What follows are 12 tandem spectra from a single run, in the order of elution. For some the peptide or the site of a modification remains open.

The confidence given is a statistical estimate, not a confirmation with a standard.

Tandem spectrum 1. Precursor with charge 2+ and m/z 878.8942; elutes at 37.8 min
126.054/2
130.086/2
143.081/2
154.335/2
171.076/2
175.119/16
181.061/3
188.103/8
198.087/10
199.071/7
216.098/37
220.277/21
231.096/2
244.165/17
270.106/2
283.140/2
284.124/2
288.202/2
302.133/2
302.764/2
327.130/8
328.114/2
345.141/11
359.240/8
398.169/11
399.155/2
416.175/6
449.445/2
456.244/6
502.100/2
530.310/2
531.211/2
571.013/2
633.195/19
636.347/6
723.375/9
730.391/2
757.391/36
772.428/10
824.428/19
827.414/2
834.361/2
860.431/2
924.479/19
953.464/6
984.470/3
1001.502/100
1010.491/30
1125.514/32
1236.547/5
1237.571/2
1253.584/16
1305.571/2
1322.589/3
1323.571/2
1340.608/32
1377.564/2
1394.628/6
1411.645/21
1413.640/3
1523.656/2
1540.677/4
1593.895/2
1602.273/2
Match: NTEASQDGETSNYAIR at M+1, secure
Theoretical neutral mass: 1754.7707 Da
Measured neutral mass: 1755.774 Da (M+1 peak)
Peaks accounted for: 175.119: y1, 188.103: a2, 198.087: b2-H2O, 199.071: b2-NH3, 216.098: b2, 231.096: int(TE), 284.124: int(TEA-H2O), 288.202: y2, 302.133: int(TEA), 327.130: b3-H2O, 328.114: b3-NH3, 345.141: b3, 359.240: y3, 398.169: b4-H2O, 399.155: b4-NH3, 416.175: b4, 636.347: y5, 723.375: y6, 824.428: y7, 953.464: y8, 1010.491: y9, 1125.514: y10, 1236.547: y11-NH3, 1253.584: y11, 1322.589: y12-H2O, 1323.571: y12-NH3, 1340.608: y12, 1394.628: y13-NH3, 1411.645: y13, 1523.656: y14-NH3, 1540.677: y14

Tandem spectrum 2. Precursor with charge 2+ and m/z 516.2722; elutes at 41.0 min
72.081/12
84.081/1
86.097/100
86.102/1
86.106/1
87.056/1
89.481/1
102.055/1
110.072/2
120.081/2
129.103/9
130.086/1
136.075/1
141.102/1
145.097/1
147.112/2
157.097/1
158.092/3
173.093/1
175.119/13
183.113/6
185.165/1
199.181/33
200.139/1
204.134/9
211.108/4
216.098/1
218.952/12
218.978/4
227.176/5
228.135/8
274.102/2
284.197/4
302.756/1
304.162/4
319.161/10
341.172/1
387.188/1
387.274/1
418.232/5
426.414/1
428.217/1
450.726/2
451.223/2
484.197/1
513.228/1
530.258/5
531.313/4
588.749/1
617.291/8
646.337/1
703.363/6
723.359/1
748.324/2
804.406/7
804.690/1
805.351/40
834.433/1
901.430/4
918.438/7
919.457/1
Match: INTGDLVN[Deamidated]GK, secure
Theoretical neutral mass: 1030.5295 Da
Measured neutral mass: 1030.530 Da
Peaks accounted for: 72.081: Imm-V, 84.081: Imm-K-NH3, 86.097: Imm-L/I, 87.056: Imm-N, 129.103: y1-H2O, 130.086: y1-NH3, 147.112: y1, 200.139: a2, 204.134: y2, 211.108: b2-NH3, 216.098: int(NT), 228.135: b2, 274.102: int(TGD), 319.161: y3, 387.188: int(TGDL), 418.232: y4, 450.726: y9-H2O²⁺, 451.223: y9-NH3²⁺, 484.197: b5-NH3, 531.313: y5, 646.337: y6, 703.363: y7, 804.406: y8, 901.430: y9-NH3, 918.438: y9

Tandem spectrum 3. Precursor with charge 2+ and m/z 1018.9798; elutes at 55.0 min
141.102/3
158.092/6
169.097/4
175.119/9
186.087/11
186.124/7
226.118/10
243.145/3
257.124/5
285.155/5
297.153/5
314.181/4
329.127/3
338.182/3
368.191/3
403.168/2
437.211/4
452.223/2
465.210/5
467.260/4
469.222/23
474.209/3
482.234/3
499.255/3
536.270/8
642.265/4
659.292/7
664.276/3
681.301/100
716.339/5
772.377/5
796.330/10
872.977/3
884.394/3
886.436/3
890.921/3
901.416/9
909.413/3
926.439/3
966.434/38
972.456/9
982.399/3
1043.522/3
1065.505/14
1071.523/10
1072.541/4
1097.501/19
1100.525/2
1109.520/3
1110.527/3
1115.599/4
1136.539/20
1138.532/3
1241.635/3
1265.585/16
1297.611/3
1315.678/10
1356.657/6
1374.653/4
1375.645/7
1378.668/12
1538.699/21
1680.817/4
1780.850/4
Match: NAAGK[Carbamidomethyl]C[Carbamidomethyl]LEAVGLDPDMYR, favoured
Measured neutral mass: 2035.945 Da
Peaks accounted for: 158.092: a2, 175.119: y1, 186.087: b2, 243.145: int(GK[Carbamidomethyl]), 257.124: b3, 314.181: int(AGK[Carbamidomethyl]), 338.182: y2, 469.222: y3, 474.209: int(AGK[Carbamidomethyl]C[Carbamidomethyl]), 482.234: b5-NH3, 536.270: b10²⁺, 642.265: b6-NH3, 659.292: b6, 664.276: y5-NH3, 681.301: y5, 772.377: b7, 796.330: y6, 884.394: b8-NH3, 890.921: y15²⁺, 901.416: b8, 909.413: y7, 926.439: y16²⁺, 966.434: y8, 972.456: b9, 1065.505: y9, 1071.523: b10, 1110.527: b11-H2O, 1136.539: y10, 1241.635: b12, 1265.585: y11, 1356.657: b13, 1378.668: y12, 1538.699: y13, 1780.850: y15

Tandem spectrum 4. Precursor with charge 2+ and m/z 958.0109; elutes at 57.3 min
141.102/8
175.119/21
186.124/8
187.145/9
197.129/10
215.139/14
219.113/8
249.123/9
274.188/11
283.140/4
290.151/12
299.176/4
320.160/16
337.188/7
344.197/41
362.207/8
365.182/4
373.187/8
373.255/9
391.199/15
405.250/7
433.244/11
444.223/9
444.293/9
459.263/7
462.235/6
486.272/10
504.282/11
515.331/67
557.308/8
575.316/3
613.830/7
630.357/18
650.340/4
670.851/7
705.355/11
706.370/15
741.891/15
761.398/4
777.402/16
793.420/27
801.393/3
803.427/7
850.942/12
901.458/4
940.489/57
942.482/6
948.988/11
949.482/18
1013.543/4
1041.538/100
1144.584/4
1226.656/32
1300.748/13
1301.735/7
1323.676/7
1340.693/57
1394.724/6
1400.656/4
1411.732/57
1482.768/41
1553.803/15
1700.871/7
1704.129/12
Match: LTFAAANK[Carbamidomethyl]TFYDAAVVR, probable
Theoretical neutral mass: 1913.9999 Da
Measured neutral mass: 1914.007 Da
Peaks accounted for: 175.119: y1, 187.145: a2, 197.129: b2-H2O, 215.139: b2, 219.113: int(FA), 249.123: int(TF), 274.188: y2, 290.151: int(FAA), 320.160: int(TFA), 344.197: b3-H2O, 362.207: b3, 373.255: y3, 391.199: int(TFAA), 405.250: a4, 433.244: b4, 444.293: y4, 462.235: y8-NH3²⁺, 486.272: b5-H2O, 504.282: b5, 515.331: y5, 557.308: b6-H2O, 575.316: b6, 613.830: y10²⁺, 630.357: y6, 670.851: y11²⁺, 706.370: y12²⁺, 741.891: y13²⁺, 777.402: y14²⁺, 793.420: y7, 850.942: y15²⁺, 901.458: y16²⁺, 940.489: y8, 1041.538: y9, 1226.656: y10, 1323.676: y11-NH3, 1340.693: y11, 1411.732: y12, 1482.768: y13, 1553.803: y14, 1700.871: y15

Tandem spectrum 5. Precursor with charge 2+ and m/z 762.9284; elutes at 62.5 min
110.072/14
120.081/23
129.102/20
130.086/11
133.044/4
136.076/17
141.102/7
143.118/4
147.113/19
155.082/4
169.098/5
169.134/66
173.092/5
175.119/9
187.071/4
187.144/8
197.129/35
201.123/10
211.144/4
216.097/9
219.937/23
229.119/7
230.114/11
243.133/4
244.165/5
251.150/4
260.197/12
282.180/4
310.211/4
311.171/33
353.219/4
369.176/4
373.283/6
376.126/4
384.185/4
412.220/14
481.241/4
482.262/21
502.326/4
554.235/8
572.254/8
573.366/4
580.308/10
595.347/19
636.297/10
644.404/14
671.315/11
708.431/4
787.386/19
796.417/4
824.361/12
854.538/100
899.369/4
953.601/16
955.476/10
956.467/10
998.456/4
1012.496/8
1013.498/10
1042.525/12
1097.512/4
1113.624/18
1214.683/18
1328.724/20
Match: PVNTC[Carbamidomethyl]VPIAAEILK, secure
Theoretical neutral mass: 1523.8382 Da
Measured neutral mass: 1523.842 Da
Peaks accounted for: 129.102: y1-H2O, 130.086: y1-NH3, 133.044: Imm-C(cam), 147.113: y1, 169.134: a2, 197.129: b2, 211.144: int(PI), 216.097: int(NT), 243.133: int(EI), 260.197: y2, 282.180: int(PIA), 310.211: int(VPI), 311.171: b3, 353.219: int(PIAA), 373.283: y3, 376.126: int(NTC[Carbamidomethyl]), 412.220: b4, 482.262: int(PIAAE), 502.326: y4, 554.235: b5-H2O, 572.254: b5, 573.366: y5, 595.347: int(PIAAEI), 644.404: y6, 671.315: b6, 854.538: y8, 953.601: y9, 1113.624: y10, 1214.683: y11, 1328.724: y12

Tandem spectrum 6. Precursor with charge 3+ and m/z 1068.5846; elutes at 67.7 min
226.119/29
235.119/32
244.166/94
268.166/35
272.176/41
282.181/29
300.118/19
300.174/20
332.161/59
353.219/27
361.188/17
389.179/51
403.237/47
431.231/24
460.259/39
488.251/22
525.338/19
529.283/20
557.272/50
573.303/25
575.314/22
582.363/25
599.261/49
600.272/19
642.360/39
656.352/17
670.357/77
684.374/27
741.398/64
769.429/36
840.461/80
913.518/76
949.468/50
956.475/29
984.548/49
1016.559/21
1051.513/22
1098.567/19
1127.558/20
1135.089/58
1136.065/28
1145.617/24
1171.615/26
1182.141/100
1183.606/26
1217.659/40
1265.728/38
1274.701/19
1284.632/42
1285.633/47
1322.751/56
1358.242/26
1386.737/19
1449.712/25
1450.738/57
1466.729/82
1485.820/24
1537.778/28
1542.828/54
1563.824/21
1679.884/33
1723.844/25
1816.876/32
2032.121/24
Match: VPAYGPALAPAYPALAHGYGPALAPAYGPALPK at M+1, probable
Theoretical neutral mass: 3201.7015 Da
Measured neutral mass: 3202.732 Da (M+1 peak)
Peaks accounted for: 226.119: int(GPA), 244.166: y2, 268.166: b3, 282.181: int(PAL), 332.161: int(PAY), 353.219: int(PALA), 403.237: a4, 431.231: b4, 460.259: a5, 488.251: b5, 525.338: y5, 557.272: int(PAYGPA), 582.363: y6, 656.352: b7, 769.429: b8, 840.461: b9, 913.518: y9, 984.548: y10, 1016.559: y21²⁺, 1145.617: b24²⁺, 1171.615: b12, 1182.141: y24²⁺, 1217.659: y25²⁺, 1265.728: y13, 1322.751: y14, 1358.242: y28²⁺, 1386.737: y29²⁺, 1485.820: y15, 1542.828: y16, 1679.884: y17, 2032.121: y21

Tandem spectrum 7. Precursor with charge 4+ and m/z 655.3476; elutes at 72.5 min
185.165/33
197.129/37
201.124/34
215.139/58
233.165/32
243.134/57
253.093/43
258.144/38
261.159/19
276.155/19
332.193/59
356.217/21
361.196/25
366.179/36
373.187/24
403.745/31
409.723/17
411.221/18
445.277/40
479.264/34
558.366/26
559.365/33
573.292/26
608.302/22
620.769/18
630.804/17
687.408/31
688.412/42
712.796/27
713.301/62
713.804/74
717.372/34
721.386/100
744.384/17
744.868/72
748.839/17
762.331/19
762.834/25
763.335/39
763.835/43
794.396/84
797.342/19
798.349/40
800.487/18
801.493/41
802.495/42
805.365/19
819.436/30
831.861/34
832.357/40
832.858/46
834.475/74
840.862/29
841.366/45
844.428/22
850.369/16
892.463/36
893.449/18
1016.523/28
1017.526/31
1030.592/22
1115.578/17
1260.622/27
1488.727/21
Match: IEIIHDIPVVDIDQLVRDEEEK at M+1, secure
Theoretical neutral mass: 2616.3647 Da
Measured neutral mass: 2617.361 Da (M+1 peak)
Peaks accounted for: 215.139: a2, 243.134: b2, 258.144: y2-H2O, 276.155: y2, 356.217: b3, 361.196: b6²⁺, 366.179: int(IHD), 411.221: int(PVVD), 479.264: int(IIHD), 573.292: y9²⁺, 630.804: y10²⁺, 721.386: b6, 744.868: y12²⁺, 794.396: y13²⁺, 805.365: y6, 834.475: b7, 892.463: y15²⁺, 1017.526: y8, 1030.592: b9, 1260.622: y10, 1488.727: y12

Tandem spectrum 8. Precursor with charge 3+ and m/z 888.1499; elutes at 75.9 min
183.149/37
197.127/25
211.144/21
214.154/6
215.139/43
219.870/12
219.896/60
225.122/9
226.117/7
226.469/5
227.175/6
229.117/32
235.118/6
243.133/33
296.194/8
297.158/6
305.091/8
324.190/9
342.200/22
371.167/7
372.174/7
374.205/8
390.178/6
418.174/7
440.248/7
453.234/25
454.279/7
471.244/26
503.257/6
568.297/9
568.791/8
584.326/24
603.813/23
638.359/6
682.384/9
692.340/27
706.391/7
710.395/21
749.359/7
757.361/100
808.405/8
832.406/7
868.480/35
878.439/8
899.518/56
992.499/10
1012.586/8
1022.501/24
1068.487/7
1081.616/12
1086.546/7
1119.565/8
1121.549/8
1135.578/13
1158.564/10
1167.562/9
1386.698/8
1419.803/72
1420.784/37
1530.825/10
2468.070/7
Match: EIVELIC[Carbamidomethyl]SGIQPLQNVSVLDHIGK at M+1, probable
Theoretical neutral mass: 2660.4207 Da
Measured neutral mass: 2661.428 Da (M+1 peak)
Peaks accounted for: 215.139: a2, 225.122: b2-H2O, 243.133: b2, 305.091: int(C[Carbamidomethyl]SG), 324.190: b3-H2O, 342.200: b3, 418.174: int(IC[Carbamidomethyl]SG), 453.234: b4-H2O, 454.279: y4, 471.244: b4, 584.326: b5, 682.384: y6, 710.395: y13²⁺, 868.480: y8, 1081.616: y10, 1419.803: y13, 1530.825: y14-NH3

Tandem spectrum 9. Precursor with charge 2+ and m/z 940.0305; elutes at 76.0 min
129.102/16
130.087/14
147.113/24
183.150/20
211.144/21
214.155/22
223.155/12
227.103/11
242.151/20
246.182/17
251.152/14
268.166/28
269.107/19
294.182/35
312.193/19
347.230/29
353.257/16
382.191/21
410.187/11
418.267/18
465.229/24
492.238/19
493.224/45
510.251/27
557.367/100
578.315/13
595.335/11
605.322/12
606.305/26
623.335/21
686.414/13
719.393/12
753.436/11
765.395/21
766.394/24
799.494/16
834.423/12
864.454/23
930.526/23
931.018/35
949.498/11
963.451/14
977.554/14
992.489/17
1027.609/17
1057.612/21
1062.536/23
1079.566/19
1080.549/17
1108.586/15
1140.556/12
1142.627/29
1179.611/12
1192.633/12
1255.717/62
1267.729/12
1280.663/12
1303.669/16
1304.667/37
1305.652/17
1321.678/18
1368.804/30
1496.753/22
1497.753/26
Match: QIMHIIDEVLEPLTVK at M+1, secure
Theoretical neutral mass: 1877.0332 Da
Measured neutral mass: 1878.046 Da (M+1 peak)
Peaks accounted for: 129.102: y1-H2O, 130.087: y1-NH3, 147.113: y1, 183.150: int(PL-CO), 211.144: int(PL), 214.155: a2, 223.155: int(HI-CO), 227.103: int(EP), 242.151: b2, 246.182: y2, 251.152: int(HI), 269.107: int(MH), 294.182: int(PLT-H2O), 312.193: int(PLT), 347.230: y3, 382.191: int(IMH), 492.238: b4-H2O, 493.224: b4-NH3, 510.251: b4, 557.367: y5, 605.322: b5-H2O, 606.305: b5-NH3, 623.335: b5, 686.414: y6, 719.393: b6-NH3, 753.436: y13²⁺, 799.494: y7, 834.423: b7-NH3, 930.526: precursor-H2O²⁺, 931.018: precursor-NH3²⁺, 1027.609: y9, 1062.536: b9-NH3, 1079.566: b9, 1142.627: y10, 1192.633: b10, 1255.717: y11, 1303.669: b11-H2O, 1304.667: b11-NH3, 1321.678: b11, 1368.804: y12

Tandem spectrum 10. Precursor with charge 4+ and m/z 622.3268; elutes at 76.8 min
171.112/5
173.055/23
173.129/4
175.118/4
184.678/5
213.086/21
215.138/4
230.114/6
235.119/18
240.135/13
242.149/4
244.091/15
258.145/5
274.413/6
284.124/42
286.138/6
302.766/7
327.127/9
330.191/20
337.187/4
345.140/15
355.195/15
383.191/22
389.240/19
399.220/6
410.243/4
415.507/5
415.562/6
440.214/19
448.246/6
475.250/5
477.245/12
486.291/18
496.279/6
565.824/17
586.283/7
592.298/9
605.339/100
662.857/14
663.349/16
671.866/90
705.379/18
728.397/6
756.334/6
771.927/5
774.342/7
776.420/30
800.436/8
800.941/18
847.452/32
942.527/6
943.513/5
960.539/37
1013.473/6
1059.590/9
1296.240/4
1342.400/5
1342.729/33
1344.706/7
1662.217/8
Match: DGATLQMGIGSIPDAVLAALH[Carbamidomethyl]NHK, outside chance; else DGATLQMGIGSIPDAVLAALHNH[Carbamidomethyl]K, outside chance; else DGATLQMGIGSIPDAVLAALHNHK[Carbamidomethyl], outside chance
Measured neutral mass: 2485.278 Da
Peaks accounted for (first sequence): 171.112: int(GI), 173.055: b2, 213.086: int(PD), 215.138: int(TL), 230.114: int(GAT), 240.135: int(IGS-H2O), 242.149: int(LQ), 244.091: b3, 258.145: int(IGS), 284.124: int(PDA), 286.138: int(DAV), 327.127: b4-H2O, 345.140: b4, 355.195: int(GSIP), 383.191: int(PDAV), 440.214: b5-H2O, 448.246: y12³⁺, 496.279: int(PDAVL), 565.824: y10²⁺, 586.283: b6, 592.298: y4, 662.857: y12-H2O²⁺, 663.349: y12-NH3²⁺, 671.866: y12²⁺, 705.379: y5, 728.397: y13²⁺, 756.334: b8-H2O, 771.927: y14²⁺, 774.342: b8, 776.420: y6, 800.436: y15²⁺, 847.452: y7, 943.513: y8-NH3, 960.539: y8, 1013.473: b11-H2O, 1059.590: y9, 1342.729: y12

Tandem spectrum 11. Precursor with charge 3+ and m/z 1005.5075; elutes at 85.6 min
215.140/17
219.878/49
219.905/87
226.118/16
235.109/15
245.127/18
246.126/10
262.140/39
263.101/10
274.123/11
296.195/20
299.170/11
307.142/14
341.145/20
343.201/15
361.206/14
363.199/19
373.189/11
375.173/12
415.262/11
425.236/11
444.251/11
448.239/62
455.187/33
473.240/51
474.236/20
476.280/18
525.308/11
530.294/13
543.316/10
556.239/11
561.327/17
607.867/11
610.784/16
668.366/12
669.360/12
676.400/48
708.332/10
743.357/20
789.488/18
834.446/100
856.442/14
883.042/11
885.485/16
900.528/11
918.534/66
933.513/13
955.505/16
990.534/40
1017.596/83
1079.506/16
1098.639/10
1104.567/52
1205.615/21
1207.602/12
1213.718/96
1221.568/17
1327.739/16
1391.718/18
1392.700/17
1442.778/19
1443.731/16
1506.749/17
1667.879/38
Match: VTLTQPFLDITNYDWTNGVC[Carbamidomethyl]ILSVDK at M+2, probable; else VTLTQPFLDITN[Deamidated]YDWTNGVC[Carbamidomethyl]ILSVDK at M+1, outside chance
Theoretical neutral mass: 3011.4950 Da
Measured neutral mass: 3013.501 Da (M+2 peak)
Peaks accounted for (first sequence): 262.140: y2, 296.195: b3-H2O, 343.201: y3-H2O, 361.206: y3, 373.189: int(QPF), 415.262: b4, 444.251: int(TLTQ), 448.239: y4, 473.240: int(PFLD), 474.236: int(TQPF), 525.308: b5-H2O, 543.316: b5, 561.327: y5, 834.446: y7, 900.528: b8, 933.513: y8, 990.534: y9, 1104.567: y10, 1205.615: y11, 1391.718: y12, 1506.749: y13

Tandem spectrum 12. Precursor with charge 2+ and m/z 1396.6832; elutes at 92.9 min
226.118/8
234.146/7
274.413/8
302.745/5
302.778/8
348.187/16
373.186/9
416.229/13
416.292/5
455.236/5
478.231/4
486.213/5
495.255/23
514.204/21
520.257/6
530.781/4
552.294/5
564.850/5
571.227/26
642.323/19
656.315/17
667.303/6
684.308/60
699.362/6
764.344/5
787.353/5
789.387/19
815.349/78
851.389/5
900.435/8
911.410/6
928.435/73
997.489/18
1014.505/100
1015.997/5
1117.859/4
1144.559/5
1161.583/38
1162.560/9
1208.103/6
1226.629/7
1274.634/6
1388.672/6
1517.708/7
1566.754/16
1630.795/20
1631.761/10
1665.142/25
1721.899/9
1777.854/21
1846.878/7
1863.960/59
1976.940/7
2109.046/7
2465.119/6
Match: NDFHGLMLPSIYEIFPQFFFNSK at M+1, secure
Theoretical neutral mass: 2790.3516 Da
Measured neutral mass: 2791.352 Da (M+1 peak)
Peaks accounted for: 226.118: int(PQ), 234.146: y2, 348.187: y3, 373.186: int(FPQ), 478.231: y4-NH3, 486.213: a4, 495.255: y4, 514.204: b4, 520.257: int(FPQF), 571.227: b5, 642.323: y5, 656.315: a6, 684.308: b6, 787.353: a7, 789.387: y6, 815.349: b7, 900.435: y7-NH3, 911.410: b8-NH3, 928.435: b8, 997.489: y8-NH3, 1014.505: y8, 1144.559: y9-NH3, 1161.583: y9, 1208.103: y20²⁺, 1388.672: b12, 1517.708: b13, 1566.754: y12, 1630.795: b14, 1777.854: b15, 1846.878: y15-NH3

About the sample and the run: The sample analysed here came from Drosophila melanogaster. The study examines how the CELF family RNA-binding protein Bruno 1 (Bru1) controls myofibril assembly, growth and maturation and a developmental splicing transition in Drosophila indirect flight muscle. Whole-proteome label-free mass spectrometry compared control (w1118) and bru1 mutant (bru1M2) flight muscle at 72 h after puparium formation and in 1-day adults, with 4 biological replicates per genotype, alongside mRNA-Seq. Cleavage enzyme: trypsin. Run on Q Exactive HF, fragmented with HCD.